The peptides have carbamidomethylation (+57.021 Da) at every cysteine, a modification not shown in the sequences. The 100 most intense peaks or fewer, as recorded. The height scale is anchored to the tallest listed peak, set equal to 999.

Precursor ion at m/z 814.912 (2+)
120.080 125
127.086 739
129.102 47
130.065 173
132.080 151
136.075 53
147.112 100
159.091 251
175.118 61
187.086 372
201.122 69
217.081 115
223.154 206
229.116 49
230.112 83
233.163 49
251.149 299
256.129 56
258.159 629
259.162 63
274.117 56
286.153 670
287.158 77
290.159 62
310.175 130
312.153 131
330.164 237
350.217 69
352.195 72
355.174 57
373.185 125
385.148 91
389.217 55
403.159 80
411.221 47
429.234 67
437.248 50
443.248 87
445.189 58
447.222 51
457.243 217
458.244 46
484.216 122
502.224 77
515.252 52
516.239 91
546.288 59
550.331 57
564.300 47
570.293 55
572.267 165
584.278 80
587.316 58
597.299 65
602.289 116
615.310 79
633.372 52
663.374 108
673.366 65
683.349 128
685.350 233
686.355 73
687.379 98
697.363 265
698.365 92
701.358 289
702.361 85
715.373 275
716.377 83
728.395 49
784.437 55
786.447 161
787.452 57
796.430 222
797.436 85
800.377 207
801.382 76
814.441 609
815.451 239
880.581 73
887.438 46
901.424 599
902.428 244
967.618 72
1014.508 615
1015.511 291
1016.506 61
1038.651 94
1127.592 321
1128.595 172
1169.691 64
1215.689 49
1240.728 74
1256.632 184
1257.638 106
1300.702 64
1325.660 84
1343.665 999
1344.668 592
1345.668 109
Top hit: VWSELLTDLDFYK 0.99
Formula: C78H113N15O23
Theoretical neutral mass: 1627.8134 Da
Cleavages seen: 11 of 12
Specificity: one end was not made by the enzyme
Order not fixed by the main ion series: V1-W2
Peaks accounted for: 120.080 (Imm-F), 129.102 (y1-H2O), 136.075 (Imm-Y), 147.112 (y1), 159.091 (Imm-W), 201.122 (int(DL-CO)), 217.081 (int(SE)), 229.116 (int(DL)), 258.159 (a2), 259.162 (a2 13C), 274.117 (int(WS)), 286.153 (b2), 287.158 (b2 13C), 310.175 (y2), 312.153 (int(SEL-H2O)), 330.164 (int(SEL)), 355.174 (b3-H2O), 373.185 (b3), 385.148 (int(WSE-H2O)), 403.159 (int(WSE)), 443.248 (int(SELL)), 445.189 (int(TDLD)), 457.243 (y3), 458.244 (y3 13C), 484.216 (b4-H2O), 502.224 (b4), 516.239 (int(WSEL)), 564.300 (y9++), 572.267 (y4), 587.316 (a5), 597.299 (b5-H2O), 615.310 (b5), 685.350 (y5), 686.355 (y5 13C), 728.395 (b6), 800.377 (y6), 801.382 (y6 13C), 901.424 (y7), 902.428 (y7 13C), 1014.508 (y8), 1015.511 (y8 13C), 1016.506 (y8 13C2), 1127.592 (y9), 1128.595 (y9 13C), 1256.632 (y10), 1257.638 (y10 13C), 1325.660 (y11-H2O), 1343.665 (y11), 1344.668 (y11 13C), 1345.668 (y11 13C2)

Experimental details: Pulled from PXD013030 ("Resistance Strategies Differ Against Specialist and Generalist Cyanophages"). Recorded for this sample: organism: Synechococcus; treatment: cyanophage infection. Proteolysis: trypsin. Setup: Q Exactive, HCD.